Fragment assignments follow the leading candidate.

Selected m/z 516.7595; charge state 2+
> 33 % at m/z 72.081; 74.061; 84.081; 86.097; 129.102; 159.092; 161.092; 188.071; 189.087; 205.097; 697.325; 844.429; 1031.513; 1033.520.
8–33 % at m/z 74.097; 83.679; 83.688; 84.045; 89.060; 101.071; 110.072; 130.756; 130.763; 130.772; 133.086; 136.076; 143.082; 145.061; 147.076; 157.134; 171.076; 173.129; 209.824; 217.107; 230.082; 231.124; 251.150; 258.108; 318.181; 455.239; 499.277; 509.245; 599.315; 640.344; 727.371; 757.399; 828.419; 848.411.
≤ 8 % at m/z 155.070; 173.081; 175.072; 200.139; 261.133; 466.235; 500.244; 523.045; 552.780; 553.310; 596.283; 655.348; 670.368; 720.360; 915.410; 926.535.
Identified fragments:
205.097 → y1 +W
318.181 → y2 +L
455.239 → y3 +H
670.368 → y5 +SK
757.399 → y6 +S
844.429 → y7 +S
466.235 → y8++ +S
189.087 → b2 +TS
828.419 → b8
171.076 → b2-H2O
258.108 → b3-H2O
697.325 → b7-H2O
74.061 → a1
161.092 → a2
147.076 → int. SS-CO
175.072 → int. SS
251.150 → int. HL
84.081 → immonium K-NH3
86.097 → immonium L/I
110.072 → immonium H
159.092 → immonium W
Match: TSSSSKHLW - near certain
PTMs: none
Formula: C45H69N13O15
Theoretical neutral mass: 1031.5036 Da
Mass error: +0.8 ppm
Intensity explained: 48%
Source protein: Interleukin-1 receptor-associated kinase 3 (IRAK3, Q9Y616)
Protein positions: 331-339
Taxon: Homo sapiens
Precursor neutral mass: 1031.504 Da
Order not fixed by the main ion series: S5-K6

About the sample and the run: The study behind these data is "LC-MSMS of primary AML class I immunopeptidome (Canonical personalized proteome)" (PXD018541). Sample source (organism): Homo sapiens. The study sought tumor-specific antigens for an anti-leukemia vaccine by deep profiling of MHC class I-presented peptides from primary acute myeloid leukemia samples of 19 patients. Immunopeptidomes were searched against personalized canonical proteomes derived from each patient's RNA sequencing. One patient sample was expanded as a xenograft tumor in immunodeficient mice. Sample conditions: material: leukemic blasts; clinical group: acute myeloid leukemia; extract: MHC class I peptides. Peptides analyzed as is, no protease digest. Measurements were performed with Q Exactive HF as the instrument.